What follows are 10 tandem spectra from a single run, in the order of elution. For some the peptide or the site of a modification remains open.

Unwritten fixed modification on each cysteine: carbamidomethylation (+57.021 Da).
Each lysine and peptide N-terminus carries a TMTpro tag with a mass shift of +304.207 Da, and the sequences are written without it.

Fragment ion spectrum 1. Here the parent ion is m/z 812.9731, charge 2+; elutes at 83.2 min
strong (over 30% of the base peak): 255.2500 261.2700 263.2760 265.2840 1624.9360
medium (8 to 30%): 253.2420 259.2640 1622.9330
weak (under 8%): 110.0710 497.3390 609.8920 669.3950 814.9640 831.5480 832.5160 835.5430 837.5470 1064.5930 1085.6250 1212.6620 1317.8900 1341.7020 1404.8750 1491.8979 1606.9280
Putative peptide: LAAKPEVSSD (prob. 0.65)
Matched peaks: {"609.8920": "b6(2+)", "1404.8750": "b8 +VS", "1491.8979": "b9 +S", "1624.9360": "precursor"}

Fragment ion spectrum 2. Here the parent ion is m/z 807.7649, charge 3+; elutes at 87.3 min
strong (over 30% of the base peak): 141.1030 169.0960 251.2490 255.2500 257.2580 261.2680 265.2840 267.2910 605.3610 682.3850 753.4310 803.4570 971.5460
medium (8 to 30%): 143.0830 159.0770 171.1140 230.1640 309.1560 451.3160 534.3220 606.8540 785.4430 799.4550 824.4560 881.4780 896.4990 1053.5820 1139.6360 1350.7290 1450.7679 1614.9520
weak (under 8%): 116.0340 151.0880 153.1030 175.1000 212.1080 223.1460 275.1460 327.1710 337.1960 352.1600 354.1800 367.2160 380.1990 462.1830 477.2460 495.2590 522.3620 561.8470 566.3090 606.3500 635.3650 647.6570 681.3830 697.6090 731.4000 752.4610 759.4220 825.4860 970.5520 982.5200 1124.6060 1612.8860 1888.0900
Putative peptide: AASAPTPAPAASAASAAACAK (prob. 0.90)
Chemical formula: C91[13C]14H175N25[15N]4O33S
Bond coverage: 13 of 20
Order not shown by the fragments: A1-S3, P5-T6, P7-A8, P9-A10, A11-S12, S15-A16
Matched peaks: {"451.3160": "y1 +K", "522.3620": "y2 +A", "682.3850": "y3 +C", "753.4310": "y4 +A", "824.4560": "y5 +A", "982.5200": "y7 +SA", "1053.5820": "y8 +A", "1124.6060": "y9 +A", "1450.7679": "y13", "534.3220": "b3 +AAS", "605.3610": "b4 +A", "803.4570": "b6 +PT", "971.5460": "b8 +PA", "1139.6360": "b10 +PA", "785.4430": "b6-H2O", "1350.7290": "b13-H2O", "495.2590": "int. PAPAAS"}

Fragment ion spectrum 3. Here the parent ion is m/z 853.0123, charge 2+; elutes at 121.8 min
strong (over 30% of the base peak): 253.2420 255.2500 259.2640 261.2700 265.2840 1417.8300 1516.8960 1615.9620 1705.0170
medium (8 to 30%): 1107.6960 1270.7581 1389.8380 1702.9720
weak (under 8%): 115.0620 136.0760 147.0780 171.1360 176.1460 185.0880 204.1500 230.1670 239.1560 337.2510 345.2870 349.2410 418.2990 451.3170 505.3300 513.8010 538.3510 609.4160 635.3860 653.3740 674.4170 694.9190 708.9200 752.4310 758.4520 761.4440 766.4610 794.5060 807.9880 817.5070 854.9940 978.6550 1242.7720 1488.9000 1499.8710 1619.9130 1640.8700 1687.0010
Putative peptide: LKQEYFVVA (prob. 0.99)
Chemical formula: C69[13C]14H131N13[15N]4O20
Bond coverage: 7 of 8
Order not shown by the fragments: K2-Q3
Matched peaks: {"418.2990": "b1 +L", "978.6550": "b3 +KQ", "1107.6960": "b4 +E", "1270.7581": "b5 +Y", "1417.8300": "b6 +F", "1516.8960": "b7 +V", "1615.9620": "b8 +V", "1499.8710": "b7-NH3", "1242.7720": "a5", "1389.8380": "a6", "1488.9000": "a7", "1705.0170": "precursor", "136.0760": "imm Y"}

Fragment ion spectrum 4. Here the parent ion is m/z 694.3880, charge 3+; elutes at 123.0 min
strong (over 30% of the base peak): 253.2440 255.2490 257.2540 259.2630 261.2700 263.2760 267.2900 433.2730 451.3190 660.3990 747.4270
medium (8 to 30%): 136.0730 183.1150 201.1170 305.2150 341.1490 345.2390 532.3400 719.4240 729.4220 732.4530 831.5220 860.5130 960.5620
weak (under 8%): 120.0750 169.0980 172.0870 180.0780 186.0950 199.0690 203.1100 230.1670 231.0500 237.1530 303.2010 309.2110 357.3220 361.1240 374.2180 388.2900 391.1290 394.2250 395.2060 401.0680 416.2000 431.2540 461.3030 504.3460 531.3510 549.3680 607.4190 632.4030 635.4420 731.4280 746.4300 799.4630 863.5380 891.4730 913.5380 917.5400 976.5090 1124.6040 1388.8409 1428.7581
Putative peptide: QVQSLTCEVD[-18.0106]ALK (prob. 0.90)
Chemical formula: C78[13C]14H155N19[15N]4O28S
Bond coverage: 10 of 12
Order not shown by the fragments: T6-C7, A11-L12
Matched peaks: {"451.3190": "y1 +K", "635.4420": "y3 +AL", "732.4530": "y4 +D[-18.0106]", "831.5220": "y5 +V", "960.5620": "y6 +E", "433.2730": "b1 +Q", "532.3400": "b2 +V", "660.3990": "b3 +Q", "747.4270": "b4 +S", "860.5130": "b5 +L", "729.4220": "b4-H2O", "504.3460": "a2", "632.4030": "a3", "391.1290": "int. TCE", "305.2150": "tag ion"}

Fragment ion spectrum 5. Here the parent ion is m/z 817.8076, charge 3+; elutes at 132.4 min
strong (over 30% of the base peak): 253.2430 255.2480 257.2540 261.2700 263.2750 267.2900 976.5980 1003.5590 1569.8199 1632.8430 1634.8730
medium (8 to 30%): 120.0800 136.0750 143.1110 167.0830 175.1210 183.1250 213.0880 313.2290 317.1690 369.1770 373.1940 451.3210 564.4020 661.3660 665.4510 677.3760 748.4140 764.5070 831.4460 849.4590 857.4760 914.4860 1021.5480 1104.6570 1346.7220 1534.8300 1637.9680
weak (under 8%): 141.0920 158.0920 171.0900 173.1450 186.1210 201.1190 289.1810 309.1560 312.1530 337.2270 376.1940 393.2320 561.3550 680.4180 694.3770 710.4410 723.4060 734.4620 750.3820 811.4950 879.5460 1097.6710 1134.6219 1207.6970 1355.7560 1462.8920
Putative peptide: SGIDATTALNVGAPDVTLK (prob. 0.90)
Chemical formula: C95[13C]14H185N23[15N]4O35
Bond coverage: 11 of 18
Order not shown by the fragments: S1-D4, T7-A8, N10-V11, G12-A13, D15-V16
Matched peaks: {"451.3210": "y1 +K", "564.4020": "y2 +L", "665.4510": "y3 +T", "879.5460": "y5 +DV", "976.5980": "y6 +P", "1104.6570": "y8 +GA", "677.3760": "b4", "748.4140": "b5 +A", "849.4590": "b6 +T", "1021.5480": "b8 +TA", "1134.6219": "b9 +L", "831.4460": "b6-H2O"}

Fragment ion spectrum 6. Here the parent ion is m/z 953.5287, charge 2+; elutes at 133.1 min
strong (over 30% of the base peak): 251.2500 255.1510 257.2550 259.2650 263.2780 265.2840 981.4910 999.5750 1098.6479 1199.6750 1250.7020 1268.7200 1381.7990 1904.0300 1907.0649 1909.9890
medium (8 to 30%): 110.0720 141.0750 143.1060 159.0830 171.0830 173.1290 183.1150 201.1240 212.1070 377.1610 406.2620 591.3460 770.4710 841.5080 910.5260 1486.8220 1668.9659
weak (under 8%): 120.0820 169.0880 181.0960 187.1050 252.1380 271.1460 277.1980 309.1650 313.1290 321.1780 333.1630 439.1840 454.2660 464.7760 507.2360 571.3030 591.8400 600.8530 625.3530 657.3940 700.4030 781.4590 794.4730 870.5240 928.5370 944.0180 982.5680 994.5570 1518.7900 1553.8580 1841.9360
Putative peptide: TPPGIASAVTSISTVSN (prob. 0.99)
Chemical formula: C76[13C]7H141N19[15N]2O29
Bond coverage: 10 of 16
Order not shown by the fragments: P2-G4, S11-I12, T14-N17
Matched peaks: {"507.2360": "y5", "406.2620": "b1 +T", "657.3940": "b4 +PPG", "770.4710": "b5 +I", "841.5080": "b6 +A", "928.5370": "b7 +S", "999.5750": "b8 +A", "1098.6479": "b9 +V", "1199.6750": "b10 +T", "1486.8220": "b13 +SIS", "910.5260": "b7-H2O", "1268.7200": "b11-H2O", "1381.7990": "b12-H2O", "1668.9659": "b15-H2O"}

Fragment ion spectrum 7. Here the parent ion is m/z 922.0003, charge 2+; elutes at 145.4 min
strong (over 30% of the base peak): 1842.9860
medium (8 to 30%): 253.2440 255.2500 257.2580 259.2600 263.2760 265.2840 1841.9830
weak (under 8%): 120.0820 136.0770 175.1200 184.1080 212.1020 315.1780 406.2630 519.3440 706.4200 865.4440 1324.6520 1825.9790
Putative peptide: TLPNYEDVATFLR (prob. 0.90)
Chemical formula: C78[13C]7H132N18[15N]2O25
Bond coverage: 4 of 12
Order not shown by the fragments: P3-D7, V8-L12
Matched peaks: {"175.1200": "y1 +R", "706.4200": "y6", "1324.6520": "y11", "406.2630": "b1 +T", "519.3440": "b2 +L", "1842.9860": "precursor", "120.0820": "imm F", "136.0770": "imm Y"}

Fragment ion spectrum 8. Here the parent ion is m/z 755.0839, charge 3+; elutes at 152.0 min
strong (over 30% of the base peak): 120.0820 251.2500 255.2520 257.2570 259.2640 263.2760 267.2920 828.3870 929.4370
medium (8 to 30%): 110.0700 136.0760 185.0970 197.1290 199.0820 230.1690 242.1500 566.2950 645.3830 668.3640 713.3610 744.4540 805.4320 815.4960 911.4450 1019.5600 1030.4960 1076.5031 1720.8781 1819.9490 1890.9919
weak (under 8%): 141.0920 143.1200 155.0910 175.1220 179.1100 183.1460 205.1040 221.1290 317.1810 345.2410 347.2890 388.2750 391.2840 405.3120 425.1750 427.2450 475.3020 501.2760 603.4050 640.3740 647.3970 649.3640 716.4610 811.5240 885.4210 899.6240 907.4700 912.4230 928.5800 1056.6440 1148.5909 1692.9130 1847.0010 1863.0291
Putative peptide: TCFDTFPDKVAIQL (prob. 0.99)
Chemical formula: C91[13C]14H165N19[15N]4O29S
Bond coverage: 8 of 13
Order not shown by the fragments: T1-C2, P7-K9, I12-L14
Matched peaks: {"566.2950": "b2 +TC", "713.3610": "b3 +F", "828.3870": "b4 +D", "929.4370": "b5 +T", "1076.5031": "b6 +F", "1720.8781": "b9 +PDK", "1819.9490": "b10 +V", "1890.9919": "b11 +A", "242.1500": "y2-H2O", "744.4540": "int. PDKV", "815.4960": "int. PDKVA", "928.5800": "int. PDKVAI", "120.0820": "imm F"}

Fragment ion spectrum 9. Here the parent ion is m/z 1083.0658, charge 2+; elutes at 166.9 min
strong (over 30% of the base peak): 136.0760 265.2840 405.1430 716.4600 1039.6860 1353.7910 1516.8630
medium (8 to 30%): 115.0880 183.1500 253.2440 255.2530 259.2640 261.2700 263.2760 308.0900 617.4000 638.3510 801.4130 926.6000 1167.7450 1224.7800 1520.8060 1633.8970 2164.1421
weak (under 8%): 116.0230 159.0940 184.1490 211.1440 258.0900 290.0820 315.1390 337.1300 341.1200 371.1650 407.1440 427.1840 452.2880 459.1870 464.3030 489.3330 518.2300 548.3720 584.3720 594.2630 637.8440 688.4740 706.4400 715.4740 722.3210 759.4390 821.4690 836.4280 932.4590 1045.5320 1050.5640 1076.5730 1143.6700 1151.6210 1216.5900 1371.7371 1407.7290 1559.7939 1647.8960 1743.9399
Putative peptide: AIGAVPLIQGEYMIPCE (prob. 0.99)
Chemical formula: C91[13C]7H158N20[15N]2O28S2
Bond coverage: 12 of 16
Order not shown by the fragments: A1-I2, G3-A4, P6-L7, C16-E17
Matched peaks: {"308.0900": "y2 +CE", "405.1430": "y3 +P", "518.2300": "y4 +I", "489.3330": "b2 +AI", "617.4000": "b4 +GA", "716.4600": "b5 +V", "926.6000": "b7 +PL", "1039.6860": "b8 +I", "1167.7450": "b9 +Q", "1224.7800": "b10 +G", "1353.7910": "b11 +E", "1516.8630": "b12 +Y", "1647.8960": "b13 +M", "290.0820": "y2-H2O", "1743.9399": "b14-NH3", "183.1500": "int. PL-CO", "211.1440": "int. PL", "258.0900": "int. PC", "452.2880": "int. PLIQ", "638.3510": "int. PLIQGE", "136.0760": "imm Y"}

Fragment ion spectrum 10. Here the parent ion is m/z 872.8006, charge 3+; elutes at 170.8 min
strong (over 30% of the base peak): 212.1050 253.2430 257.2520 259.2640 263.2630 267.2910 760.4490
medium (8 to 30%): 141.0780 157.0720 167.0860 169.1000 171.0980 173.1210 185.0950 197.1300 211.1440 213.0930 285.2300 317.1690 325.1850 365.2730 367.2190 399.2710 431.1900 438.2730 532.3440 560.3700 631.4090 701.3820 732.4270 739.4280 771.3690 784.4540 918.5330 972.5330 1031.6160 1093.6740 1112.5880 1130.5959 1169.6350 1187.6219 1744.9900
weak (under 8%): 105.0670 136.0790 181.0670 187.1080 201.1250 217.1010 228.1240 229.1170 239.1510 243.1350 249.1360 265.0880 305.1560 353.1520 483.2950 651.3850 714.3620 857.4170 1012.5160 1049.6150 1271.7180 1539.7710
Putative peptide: LNVEPDGTGLTCSLAPNIISQL (prob. 0.90)
Chemical formula: C107[13C]7H191N27[15N]2O38S
Bond coverage: 7 of 21
Order not shown by the fragments: L1-N2, P5-D6, G7-T8, L10-A15, P16-L22
Matched peaks: {"784.4540": "y7", "532.3440": "b2 +LN", "631.4090": "b3 +V", "760.4490": "b4 +E", "972.5330": "b6 +PD", "1130.5959": "b8 +GT", "1187.6219": "b9 +G", "243.1350": "y2-NH3", "1012.5160": "b7-NH3", "1112.5880": "b8-H2O", "325.1850": "int. PNI", "438.2730": "int. PNII"}

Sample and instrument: The sample under study is from Cricetulus griseus. Experimental condition: run type: fraction series; strain: CHO-K1 GS; material: cells; extract: tryptic peptides, high pH reversed-phase fraction; fraction: fraction 3. Enzymatic digestion was performed using trypsin. What were the spectra measured on? timsTOF Pro.